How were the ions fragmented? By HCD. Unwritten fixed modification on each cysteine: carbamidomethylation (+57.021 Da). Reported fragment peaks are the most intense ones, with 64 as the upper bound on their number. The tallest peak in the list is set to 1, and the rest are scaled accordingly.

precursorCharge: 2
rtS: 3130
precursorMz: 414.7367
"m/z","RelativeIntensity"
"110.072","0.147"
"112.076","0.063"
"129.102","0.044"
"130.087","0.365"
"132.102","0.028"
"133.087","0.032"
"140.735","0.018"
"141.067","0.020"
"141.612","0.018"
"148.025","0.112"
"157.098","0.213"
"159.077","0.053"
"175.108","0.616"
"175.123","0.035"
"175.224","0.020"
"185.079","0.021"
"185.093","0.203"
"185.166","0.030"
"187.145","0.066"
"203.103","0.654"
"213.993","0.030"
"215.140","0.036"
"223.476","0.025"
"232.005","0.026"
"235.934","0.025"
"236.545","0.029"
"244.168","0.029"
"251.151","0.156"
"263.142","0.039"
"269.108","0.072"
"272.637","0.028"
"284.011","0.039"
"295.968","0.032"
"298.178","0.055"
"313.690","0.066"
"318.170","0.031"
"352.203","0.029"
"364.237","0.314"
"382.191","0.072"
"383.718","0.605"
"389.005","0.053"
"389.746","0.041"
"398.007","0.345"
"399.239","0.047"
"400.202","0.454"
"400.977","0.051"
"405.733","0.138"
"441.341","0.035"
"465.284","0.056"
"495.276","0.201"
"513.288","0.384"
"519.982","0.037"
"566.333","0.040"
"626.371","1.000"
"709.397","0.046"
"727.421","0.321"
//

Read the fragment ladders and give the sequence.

The uncharged mass of the precursor at m/z 414.7367 (2+) is 827.459 Da.

y ions, from the C-terminus, starting at water plus a proton (19.018):
y1 132.102: +113.084 = L/I
y2 263.142: +131.040 = M
y3 400.202: +137.060 = H
y4 513.288: +113.086 = L/I
y5 626.371: +113.083 = L/I
y6 727.421: +101.050 = T
From the last y ion up to MH+: 101.05 = T

With a proton (1.007) as the starting point, the b ladder from the N-terminus reads:
b2 203.103: +202.096 = a gap, perhaps A + M, or T + T
b ion 566.333: +363.230 = a gap, left open
Last b ion to whole peptide (MH+, less water): 244.12 = a gap, perhaps F + P, or L/I + M

Peptide: TTLLHML | calculated mass: 827.458 Da. Note that the steps do not separate L from I.

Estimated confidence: very strong
Ion assignments:
132.102	y(1)
263.142	y(2)
400.202	y(3)
513.288	y(4)
626.371	y(5)
313.690	y(5)++
727.421	y(6)
203.103	b(2)
566.333	b(5)
382.191	y(3)-H2O
495.276	y(4)-H2O
185.093	b(2)-H2O
298.178	b(3)-H2O
175.108	a(2)
405.733	precursor-H2O++
187.145	internal TL-CO
215.140	internal TL
251.151	internal LH
269.108	internal HM
364.237	internal LLH
465.284	internal TLLH
110.072	H immonium